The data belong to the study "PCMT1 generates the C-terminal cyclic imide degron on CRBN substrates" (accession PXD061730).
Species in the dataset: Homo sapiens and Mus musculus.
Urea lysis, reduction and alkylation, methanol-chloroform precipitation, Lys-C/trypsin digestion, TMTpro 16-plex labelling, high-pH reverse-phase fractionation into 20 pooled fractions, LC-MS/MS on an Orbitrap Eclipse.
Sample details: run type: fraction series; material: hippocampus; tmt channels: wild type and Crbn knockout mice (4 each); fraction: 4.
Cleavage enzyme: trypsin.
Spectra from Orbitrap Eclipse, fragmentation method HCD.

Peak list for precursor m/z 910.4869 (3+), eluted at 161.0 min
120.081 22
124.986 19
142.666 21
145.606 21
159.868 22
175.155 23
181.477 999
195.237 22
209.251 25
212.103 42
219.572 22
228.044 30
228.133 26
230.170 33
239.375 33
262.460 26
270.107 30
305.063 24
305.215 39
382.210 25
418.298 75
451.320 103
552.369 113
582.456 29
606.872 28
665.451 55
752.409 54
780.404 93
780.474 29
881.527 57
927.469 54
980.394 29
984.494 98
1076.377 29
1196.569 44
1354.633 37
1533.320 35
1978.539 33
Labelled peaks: {"y1 +K(+304.21)": 451.320, "y2 +T": 552.369, "y3 +I": 665.451, "y4 +D": 780.474, "y5 +T": 881.527, "b1 +(+304.21)-I": 418.298, "b3 +W(+15.99)C(+57.02)": 780.404, "b4 +F": 927.469, "b5 +G": 984.494, "b7 +PD": 1196.569, "b9 +GT": 1354.633, "a3": 752.409, "GPD internal": 270.107, "GPNI internal": 382.210, "imm. F": 120.081, "tag ion": 305.215}
Candidate: (+304.21)-IW(+15.99)C(+57.02)FGPDGTGPNILTDITK(+304.21) (90%)
Molecular formula: C111[13C]14H195N25[15N]4O36S
Intensity explained: 37%
Bond coverage: 11 of 18
Stretches of unproven order: W2-C3, P6-D7, G8-T9, G10-L14